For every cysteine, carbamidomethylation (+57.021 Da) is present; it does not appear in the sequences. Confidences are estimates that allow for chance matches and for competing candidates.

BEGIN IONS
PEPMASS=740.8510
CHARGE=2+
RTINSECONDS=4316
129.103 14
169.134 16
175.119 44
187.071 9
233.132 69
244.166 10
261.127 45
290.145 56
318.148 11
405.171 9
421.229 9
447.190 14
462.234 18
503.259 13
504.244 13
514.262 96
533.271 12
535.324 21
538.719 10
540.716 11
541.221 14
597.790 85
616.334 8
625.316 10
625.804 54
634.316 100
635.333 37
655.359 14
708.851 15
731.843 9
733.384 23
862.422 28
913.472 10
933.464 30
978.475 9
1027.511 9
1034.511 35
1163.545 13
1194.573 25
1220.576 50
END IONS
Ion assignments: none made
Top candidate: no confident match
Measured neutral mass: 1479.687 Da

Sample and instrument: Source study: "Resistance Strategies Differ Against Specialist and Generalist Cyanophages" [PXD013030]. The sample: organism: Synechococcus; treatment: cyanophage infection. Digestion enzyme: trypsin. The instrument was Q Exactive, and the fragmentation method was HCD.